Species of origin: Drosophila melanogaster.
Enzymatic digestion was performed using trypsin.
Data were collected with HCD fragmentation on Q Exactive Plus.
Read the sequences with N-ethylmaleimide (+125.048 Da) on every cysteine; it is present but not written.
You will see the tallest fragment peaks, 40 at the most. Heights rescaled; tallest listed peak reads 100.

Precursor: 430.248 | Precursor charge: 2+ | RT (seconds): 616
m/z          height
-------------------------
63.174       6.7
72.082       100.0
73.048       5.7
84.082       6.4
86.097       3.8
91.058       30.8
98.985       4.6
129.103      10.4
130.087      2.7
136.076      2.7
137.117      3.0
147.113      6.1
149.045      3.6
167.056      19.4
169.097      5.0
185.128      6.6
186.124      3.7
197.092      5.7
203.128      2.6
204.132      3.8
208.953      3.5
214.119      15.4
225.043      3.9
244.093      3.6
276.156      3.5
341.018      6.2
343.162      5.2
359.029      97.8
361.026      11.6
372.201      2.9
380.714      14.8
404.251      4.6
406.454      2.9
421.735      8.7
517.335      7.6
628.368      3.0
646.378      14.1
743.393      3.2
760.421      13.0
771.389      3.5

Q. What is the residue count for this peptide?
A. A total of 7 residues.

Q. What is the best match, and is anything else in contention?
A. VNELKEK (confidence 99%)

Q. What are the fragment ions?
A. y1 +K (147.113), y2 +E (276.156), y3 +K (404.251), y4 +L (517.335), y5 +E (646.378), y6 +N (760.421), y6++ (380.714), b2 +VN (214.119), b3 +E (343.162), y1-H2O (129.103), y1-NH3 (130.087), y5-H2O (628.368), y6-NH3 (743.393), y6-NH3++ (372.201), b2-NH3 (197.092), a2 (186.124), prec-NH3++ (421.735), internal NE (244.093), Imm-V (72.082), Imm-K-NH3 (84.082), Imm-L/I (86.097)

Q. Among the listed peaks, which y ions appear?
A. y1, y2, y3, y4, y5 and y6.

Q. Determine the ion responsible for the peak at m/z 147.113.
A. The peak at m/z 147.113 is assigned to y1, which represents the last residue (K), charge 1+.

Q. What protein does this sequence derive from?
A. Stress-induced-phosphoprotein 1 (Stip1, Q9VPN5), residues 4 to 10.